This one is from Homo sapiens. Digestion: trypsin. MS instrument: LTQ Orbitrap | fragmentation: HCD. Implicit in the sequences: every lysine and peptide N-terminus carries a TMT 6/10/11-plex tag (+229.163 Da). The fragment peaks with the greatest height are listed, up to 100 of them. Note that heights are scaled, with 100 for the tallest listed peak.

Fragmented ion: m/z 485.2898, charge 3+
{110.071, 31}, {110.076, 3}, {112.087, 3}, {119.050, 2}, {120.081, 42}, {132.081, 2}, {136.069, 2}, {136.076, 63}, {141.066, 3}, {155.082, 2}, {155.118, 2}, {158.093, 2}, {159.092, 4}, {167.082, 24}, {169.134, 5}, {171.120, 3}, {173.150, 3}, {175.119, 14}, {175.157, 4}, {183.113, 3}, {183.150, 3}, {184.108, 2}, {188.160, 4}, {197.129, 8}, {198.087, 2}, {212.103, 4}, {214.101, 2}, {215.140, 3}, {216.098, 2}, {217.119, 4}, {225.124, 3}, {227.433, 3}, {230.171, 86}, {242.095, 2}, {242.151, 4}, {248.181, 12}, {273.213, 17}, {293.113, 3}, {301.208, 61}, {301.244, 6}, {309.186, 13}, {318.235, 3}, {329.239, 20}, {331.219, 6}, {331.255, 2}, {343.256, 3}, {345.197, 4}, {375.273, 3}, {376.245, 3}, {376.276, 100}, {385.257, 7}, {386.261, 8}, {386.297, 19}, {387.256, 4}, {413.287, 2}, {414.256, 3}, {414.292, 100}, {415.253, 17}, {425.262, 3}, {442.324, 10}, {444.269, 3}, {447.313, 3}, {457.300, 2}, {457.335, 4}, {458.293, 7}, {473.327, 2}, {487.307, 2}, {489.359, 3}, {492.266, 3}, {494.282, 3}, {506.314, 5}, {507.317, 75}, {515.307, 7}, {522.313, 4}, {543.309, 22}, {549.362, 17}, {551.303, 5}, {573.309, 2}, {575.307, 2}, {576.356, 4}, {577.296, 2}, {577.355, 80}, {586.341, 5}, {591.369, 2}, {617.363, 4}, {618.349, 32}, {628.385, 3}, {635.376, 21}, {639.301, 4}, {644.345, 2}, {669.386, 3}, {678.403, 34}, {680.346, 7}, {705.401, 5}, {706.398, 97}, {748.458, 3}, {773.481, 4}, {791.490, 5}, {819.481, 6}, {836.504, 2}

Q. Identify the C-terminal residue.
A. K, lysine.

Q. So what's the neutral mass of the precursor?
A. 1452.848 Da, where the mass equals 3 times (m/z − 1.00728).

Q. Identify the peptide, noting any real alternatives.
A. AIYELQMK (confidence 99%)

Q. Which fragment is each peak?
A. 376.276 (y1), 507.317 (y2), 635.376 (y3), 748.458 (y4), 301.208 (b1), 414.292 (b2), 577.355 (b3), 706.398 (b4), 819.481 (b5), 617.363 (y3-H2O), 618.349 (y3-NH3), 273.213 (a1), 386.297 (a2), 549.362 (a3), 678.403 (a4), 791.490 (a5), 242.151 (internal LQ), 293.113 (internal YE), 136.076 (immonium Y), 230.171 (tag ion)

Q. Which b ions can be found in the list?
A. b1, b2, b3, b4 and b5.

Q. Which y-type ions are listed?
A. y1, y2, y3 and y4.